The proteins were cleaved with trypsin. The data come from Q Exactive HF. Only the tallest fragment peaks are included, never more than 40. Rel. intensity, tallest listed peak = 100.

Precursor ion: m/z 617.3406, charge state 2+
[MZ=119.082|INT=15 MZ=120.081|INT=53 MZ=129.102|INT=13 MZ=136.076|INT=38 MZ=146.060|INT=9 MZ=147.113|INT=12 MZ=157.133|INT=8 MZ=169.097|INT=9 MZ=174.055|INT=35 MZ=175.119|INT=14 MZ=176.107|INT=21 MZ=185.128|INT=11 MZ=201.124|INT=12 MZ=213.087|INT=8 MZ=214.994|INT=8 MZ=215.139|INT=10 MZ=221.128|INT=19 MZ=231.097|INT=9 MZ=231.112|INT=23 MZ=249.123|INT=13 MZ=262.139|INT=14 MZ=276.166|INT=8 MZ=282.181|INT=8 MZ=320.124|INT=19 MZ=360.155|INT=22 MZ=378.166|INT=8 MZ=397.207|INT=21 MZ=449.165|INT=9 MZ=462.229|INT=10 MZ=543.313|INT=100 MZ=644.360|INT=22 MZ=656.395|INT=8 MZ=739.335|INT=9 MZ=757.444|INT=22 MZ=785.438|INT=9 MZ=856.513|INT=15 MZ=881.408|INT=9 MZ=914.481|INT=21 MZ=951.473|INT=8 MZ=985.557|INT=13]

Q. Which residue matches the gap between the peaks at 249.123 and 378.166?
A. The difference is 129.043, which corresponds to glutamate (E), residue mass 129.043.

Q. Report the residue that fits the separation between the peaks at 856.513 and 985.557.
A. The separation is 129.044, consistent with glutamate (E) at residue mass 129.043.

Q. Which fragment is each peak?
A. 147.11: y1, 262.14: y2, 543.31: y5, 644.36: y6, 757.44: y7, 856.51: y8, 985.56: y9, 249.12: b2, 378.17: b3, 129.10: y1-H2O, 231.11: b2-H2O, 360.16: b3-H2O, 221.13: a2, 157.13: internal LA-CO, 185.13: internal LA, 213.09: internal TE-H2O, 215.14: internal IT, 231.10: internal TE, 282.18: internal PLA, 397.21: internal PLAD, 120.08: F immonium

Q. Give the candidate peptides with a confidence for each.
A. FTEVITPLADK
Posterior probability: 99%

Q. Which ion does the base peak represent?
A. It is y5 at m/z 543.313: the last 5 residues (PLADK), charge 1+.

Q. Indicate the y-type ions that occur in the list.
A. y1, y2, y5, y6, y7, y8 and y9.